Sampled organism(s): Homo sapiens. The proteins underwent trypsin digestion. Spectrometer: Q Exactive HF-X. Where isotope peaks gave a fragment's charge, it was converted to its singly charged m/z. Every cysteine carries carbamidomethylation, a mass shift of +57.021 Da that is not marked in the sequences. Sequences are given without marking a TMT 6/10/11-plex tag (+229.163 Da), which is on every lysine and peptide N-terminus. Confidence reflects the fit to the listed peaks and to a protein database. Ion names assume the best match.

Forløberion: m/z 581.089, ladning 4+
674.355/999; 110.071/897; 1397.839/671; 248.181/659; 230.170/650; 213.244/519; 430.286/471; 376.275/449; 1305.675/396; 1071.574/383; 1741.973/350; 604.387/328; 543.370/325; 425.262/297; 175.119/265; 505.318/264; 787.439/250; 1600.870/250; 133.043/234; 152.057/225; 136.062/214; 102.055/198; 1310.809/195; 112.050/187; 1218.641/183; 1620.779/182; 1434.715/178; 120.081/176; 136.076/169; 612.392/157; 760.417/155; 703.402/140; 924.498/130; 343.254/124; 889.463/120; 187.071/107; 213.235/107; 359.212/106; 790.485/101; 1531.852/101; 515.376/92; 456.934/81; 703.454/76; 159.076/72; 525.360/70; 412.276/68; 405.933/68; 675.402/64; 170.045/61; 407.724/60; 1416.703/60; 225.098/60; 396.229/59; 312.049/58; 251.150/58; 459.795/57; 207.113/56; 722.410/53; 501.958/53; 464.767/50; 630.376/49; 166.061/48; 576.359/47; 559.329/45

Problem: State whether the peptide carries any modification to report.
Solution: No modification to report.

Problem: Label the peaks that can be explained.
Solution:
| m/z | ion |
|---|---|
| 102.06 | immonium E |
| 110.07 | immonium H |
| 136.08 | immonium Y |
| 230.17 | cleaved tag |
| 359.21 | b1 |
| 376.28 | y1 |
| 456.93 | b8^3 |
| 505.32 | y2 |
| 559.33 | b3 |
| 604.39 | y3 |
| 674.36 | b4 |
| 703.45 | y4 |
| 787.44 | b5 |
| 790.49 | y5 |
| 924.50 | b6 |
| 1310.81 | y7 |
| 1397.84 | y8 |
| 1531.85 | b9 |
| 1600.87 | b10-H2O |

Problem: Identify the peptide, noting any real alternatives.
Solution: ELSDLHSKYSVVEK
Estimated probability: 99%

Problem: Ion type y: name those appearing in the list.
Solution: y1, y2, y3, y4, y5, y7 and y8.

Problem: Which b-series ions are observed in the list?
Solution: b1, b3, b4, b5, b6, b8 and b9.

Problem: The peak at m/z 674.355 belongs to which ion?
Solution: m/z 674.355 corresponds to b4, i.e. the first 4 residues (ELSD), charge 1+.